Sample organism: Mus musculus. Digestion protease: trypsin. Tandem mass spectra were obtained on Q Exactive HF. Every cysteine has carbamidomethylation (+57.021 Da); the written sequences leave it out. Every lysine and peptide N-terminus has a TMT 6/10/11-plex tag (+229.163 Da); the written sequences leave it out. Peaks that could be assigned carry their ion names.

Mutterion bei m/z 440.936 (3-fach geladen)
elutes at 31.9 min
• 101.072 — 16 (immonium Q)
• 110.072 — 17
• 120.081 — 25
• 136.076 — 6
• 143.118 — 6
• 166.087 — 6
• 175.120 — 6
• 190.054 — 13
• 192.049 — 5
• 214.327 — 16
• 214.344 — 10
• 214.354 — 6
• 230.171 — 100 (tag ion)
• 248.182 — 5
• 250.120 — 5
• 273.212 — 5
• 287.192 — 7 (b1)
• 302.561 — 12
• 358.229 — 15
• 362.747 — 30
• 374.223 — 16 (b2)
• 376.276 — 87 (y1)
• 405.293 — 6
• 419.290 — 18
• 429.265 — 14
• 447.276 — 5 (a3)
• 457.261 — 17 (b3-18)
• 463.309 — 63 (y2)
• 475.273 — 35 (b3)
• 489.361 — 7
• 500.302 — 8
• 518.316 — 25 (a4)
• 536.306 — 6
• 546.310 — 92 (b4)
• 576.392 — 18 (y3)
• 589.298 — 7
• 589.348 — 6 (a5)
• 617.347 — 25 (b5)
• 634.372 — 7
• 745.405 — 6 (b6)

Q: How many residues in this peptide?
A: 9 amino acid residues.

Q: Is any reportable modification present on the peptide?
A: The answer is no.

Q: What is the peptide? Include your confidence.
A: GSTAAQLSK [99%]